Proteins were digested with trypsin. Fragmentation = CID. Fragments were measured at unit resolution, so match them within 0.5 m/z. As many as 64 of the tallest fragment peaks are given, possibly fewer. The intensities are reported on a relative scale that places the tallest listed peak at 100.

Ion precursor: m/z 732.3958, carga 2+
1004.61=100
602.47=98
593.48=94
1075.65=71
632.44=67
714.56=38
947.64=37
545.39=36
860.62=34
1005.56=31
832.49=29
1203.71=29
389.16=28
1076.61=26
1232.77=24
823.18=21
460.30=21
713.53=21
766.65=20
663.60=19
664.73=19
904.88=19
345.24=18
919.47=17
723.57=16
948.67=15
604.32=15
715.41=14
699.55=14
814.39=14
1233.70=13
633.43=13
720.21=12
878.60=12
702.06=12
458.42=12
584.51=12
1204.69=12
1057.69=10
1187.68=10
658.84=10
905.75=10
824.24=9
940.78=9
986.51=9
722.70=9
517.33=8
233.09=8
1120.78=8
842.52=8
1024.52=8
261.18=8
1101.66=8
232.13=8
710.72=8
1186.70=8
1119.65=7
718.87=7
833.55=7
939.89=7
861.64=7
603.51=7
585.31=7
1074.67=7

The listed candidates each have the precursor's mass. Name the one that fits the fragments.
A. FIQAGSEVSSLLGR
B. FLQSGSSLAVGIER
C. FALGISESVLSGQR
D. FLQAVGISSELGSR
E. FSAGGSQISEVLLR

A: FIQAGSEVSSLLGR. Matched b and y ions per candidate: 21 for A, 6 for B, 5 for C, 9 for D and 2 for E.

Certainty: 0.99
Peak labels:
232.13,y2
261.18,b2
345.24,y3
389.16,b3
458.42,y4
460.30,b4
517.33,b5
545.39,y5
593.48,y12-18^2
602.47,y12^2
604.32,b6
632.44,y6
633.43,y6 13C
658.84,y13^2
713.53,y7-18
723.57,precursor-18^2
814.39,b8-18
832.49,b8
833.55,b8 13C
842.52,y8-18
860.62,y8
861.64,y8 13C
919.47,b9
947.64,y9
948.67,y9 13C
1004.61,y10
1005.56,y10 13C
1075.65,y11
1076.61,y11 13C
1101.66,b11-18
1119.65,b11
1186.70,y12-17
1203.71,y12
1204.69,y12 13C
1232.77,b12
1233.70,b12 13C